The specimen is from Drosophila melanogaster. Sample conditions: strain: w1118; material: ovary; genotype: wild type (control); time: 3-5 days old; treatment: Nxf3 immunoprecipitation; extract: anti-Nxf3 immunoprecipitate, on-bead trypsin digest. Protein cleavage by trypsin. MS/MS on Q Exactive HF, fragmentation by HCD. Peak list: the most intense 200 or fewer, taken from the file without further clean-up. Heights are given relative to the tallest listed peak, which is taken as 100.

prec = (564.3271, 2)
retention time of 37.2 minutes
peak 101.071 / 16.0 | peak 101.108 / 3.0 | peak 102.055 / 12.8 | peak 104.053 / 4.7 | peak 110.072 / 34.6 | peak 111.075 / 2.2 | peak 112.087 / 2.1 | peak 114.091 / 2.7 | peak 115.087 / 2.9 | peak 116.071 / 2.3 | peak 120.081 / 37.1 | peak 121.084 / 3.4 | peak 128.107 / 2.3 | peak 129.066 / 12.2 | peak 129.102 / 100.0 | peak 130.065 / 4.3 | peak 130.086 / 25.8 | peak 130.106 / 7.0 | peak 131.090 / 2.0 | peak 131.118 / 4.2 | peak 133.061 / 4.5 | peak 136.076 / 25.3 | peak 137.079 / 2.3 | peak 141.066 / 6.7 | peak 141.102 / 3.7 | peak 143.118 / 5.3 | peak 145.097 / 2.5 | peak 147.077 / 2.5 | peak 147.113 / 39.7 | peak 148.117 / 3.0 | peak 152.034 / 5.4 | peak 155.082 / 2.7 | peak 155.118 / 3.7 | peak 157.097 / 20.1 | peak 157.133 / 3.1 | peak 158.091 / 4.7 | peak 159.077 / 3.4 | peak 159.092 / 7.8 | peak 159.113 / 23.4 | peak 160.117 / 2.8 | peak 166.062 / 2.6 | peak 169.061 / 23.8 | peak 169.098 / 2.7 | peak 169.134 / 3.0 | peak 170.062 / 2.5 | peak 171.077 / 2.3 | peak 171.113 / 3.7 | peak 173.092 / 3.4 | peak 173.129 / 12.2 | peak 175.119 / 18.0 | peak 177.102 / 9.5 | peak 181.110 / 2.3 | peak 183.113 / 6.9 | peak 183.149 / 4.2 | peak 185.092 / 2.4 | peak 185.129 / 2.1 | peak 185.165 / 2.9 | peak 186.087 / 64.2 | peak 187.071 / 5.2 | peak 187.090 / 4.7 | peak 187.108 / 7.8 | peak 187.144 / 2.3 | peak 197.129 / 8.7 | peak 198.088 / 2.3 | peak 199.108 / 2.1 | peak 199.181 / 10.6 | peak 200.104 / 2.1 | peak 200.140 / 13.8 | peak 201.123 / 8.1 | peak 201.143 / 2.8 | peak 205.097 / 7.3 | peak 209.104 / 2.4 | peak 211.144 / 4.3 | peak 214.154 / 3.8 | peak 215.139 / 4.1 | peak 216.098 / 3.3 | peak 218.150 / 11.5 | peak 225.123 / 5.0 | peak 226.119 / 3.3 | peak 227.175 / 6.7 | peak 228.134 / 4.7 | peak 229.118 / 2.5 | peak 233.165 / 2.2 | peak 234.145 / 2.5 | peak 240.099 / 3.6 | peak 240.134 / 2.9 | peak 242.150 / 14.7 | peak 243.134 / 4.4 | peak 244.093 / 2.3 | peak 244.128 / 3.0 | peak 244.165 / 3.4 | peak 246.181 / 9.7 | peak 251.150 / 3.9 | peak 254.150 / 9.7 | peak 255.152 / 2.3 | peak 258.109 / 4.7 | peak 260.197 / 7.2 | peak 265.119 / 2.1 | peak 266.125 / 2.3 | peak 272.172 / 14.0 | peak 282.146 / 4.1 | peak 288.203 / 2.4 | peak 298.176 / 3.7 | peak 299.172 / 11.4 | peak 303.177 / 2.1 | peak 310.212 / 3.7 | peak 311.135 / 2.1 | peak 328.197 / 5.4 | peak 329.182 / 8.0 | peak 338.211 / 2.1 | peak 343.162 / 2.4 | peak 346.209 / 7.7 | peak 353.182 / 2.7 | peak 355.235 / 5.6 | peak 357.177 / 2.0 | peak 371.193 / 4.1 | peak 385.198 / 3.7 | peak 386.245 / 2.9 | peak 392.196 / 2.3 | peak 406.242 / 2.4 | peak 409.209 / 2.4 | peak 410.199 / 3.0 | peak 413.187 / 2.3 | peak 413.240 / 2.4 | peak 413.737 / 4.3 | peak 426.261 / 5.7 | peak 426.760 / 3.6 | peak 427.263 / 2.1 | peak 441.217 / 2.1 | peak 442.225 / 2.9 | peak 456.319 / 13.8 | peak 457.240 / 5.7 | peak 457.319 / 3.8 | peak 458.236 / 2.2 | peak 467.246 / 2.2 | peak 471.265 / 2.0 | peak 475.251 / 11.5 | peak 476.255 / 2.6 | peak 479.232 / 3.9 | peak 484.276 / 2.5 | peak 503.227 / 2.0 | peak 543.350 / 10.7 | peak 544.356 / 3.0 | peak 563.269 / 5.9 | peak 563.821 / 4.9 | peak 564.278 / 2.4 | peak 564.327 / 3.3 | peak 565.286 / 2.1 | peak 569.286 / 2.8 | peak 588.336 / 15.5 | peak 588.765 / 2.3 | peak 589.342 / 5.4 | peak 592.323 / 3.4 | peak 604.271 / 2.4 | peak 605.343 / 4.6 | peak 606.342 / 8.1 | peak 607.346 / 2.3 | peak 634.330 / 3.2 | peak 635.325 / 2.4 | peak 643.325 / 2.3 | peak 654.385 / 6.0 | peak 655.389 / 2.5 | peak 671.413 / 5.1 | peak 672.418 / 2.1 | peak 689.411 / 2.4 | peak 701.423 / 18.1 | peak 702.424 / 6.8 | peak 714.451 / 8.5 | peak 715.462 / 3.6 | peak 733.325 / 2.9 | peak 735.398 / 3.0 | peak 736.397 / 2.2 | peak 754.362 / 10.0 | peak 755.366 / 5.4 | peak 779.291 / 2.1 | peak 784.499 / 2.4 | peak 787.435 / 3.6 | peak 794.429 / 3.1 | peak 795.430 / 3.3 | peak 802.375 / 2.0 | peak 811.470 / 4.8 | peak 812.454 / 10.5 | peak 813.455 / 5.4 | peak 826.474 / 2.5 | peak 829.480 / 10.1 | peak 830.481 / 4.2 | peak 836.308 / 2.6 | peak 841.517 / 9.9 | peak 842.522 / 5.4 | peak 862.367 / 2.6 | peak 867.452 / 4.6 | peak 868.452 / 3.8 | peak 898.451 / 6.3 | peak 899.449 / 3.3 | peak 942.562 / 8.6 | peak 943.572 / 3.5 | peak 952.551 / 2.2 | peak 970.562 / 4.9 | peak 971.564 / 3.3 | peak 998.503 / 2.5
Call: GQIQLLEQAK, 99%
Mods: none
Elemental formula: C49H86N14O16
Calculated mass: 1126.6346 Da
Precursor mass error: +4.5 ppm
Source protein: Myosin heavy chain-like, isoform B (Mhcl, Q8INC3)
Protein positions: 1697-1706
Protein's organism: Drosophila melanogaster
Specificity: one end was not made by the enzyme
Order not shown by the fragments: G1-Q2
Annotation: 147.113 y1, 218.150 y2, 346.209 y3, 475.251 y4, 588.336 y5, 701.423 y6, 829.480 y7, 942.562 y8, 186.087 b2, 299.172 b3, 129.102 y1-H2O, 130.086 y1-NH3, 200.140 y2-H2O, 201.123 y2-NH3, 328.197 y3-H2O, 329.182 y3-NH3, 457.240 y4-H2O, 811.470 y7-H2O, 812.454 y7-NH3, 406.242 y7-H2O^2, 169.061 b2-NH3, 282.146 b3-NH3, 158.091 a2, 564.327 prec^2, 353.182 int LEQ-H2O, 355.235 int IQL, 371.193 int LEQ, 484.276 int QLLE, 101.071 imm(Q), 101.108 imm(K), 102.055 imm(E), 130.106 y1-H2O iso1, 131.090 y1-NH3 iso1, 148.117 y1 iso1, 187.090 b2 iso1, 201.143 y2-H2O iso1, 476.255 y4 iso1, 589.342 y5 iso1, 702.424 y6 iso1, 813.455 y7-NH3 iso1, 830.481 y7 iso1, 943.572 y8 iso1